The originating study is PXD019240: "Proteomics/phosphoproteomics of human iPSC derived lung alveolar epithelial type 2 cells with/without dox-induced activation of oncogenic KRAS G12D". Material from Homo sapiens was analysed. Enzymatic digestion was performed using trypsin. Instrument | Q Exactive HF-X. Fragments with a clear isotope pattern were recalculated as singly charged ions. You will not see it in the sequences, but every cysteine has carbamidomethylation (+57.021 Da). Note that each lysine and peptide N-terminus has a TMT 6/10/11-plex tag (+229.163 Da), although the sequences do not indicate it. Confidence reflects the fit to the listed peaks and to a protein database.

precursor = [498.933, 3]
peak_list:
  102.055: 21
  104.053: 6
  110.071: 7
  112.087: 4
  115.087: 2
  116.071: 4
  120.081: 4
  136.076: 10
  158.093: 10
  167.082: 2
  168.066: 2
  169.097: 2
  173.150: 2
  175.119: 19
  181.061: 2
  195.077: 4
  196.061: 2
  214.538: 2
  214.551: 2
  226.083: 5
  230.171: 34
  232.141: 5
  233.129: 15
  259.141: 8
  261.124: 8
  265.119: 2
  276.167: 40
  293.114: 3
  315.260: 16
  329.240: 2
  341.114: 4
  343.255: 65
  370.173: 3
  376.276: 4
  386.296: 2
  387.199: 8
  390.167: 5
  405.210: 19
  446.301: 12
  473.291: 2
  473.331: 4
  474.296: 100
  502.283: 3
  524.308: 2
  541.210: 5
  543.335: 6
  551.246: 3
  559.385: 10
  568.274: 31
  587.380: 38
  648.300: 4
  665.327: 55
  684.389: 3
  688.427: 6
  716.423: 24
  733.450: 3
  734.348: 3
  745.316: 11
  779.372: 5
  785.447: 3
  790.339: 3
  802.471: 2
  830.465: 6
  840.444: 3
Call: LMIENPYETR
Confidence in the match: 99%
Elemental formula: C63[13C]4H108N15[15N]O20S
Monoisotopic mass: 1493.7751 Da
Backbone bonds with an ion: 9 of 9
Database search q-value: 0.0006
Protein match: Protein unc-119 homolog B (UNC119B, A6NIH7)
Species: Homo sapiens
Order not shown by the fragments: none
Fragment matches: y1 175.119 | y2 276.167 | y3 405.210 | y4 568.274 | y5 665.327 | y6 779.372 | b1 343.255 | b2 474.296 | b3 587.380 | b4 716.423 | b5 830.465 | y1-NH3 158.093 | y2-NH3 259.141 | y3-H2O 387.199 | y4-NH3 551.246 | y5-NH3 648.300 | a1 315.260 | a2 446.301 | a3 559.385 | a4 688.427 | a5 802.471 | internal PY-CO 233.129 | internal PY 261.124 | internal YE-CO 265.119 | internal YE 293.114 | internal PYE 390.167 | Imm-E 102.055 | Imm-M 104.053 | Imm-R-NH3 112.087 | Imm-Y 136.076 | tag ion 230.171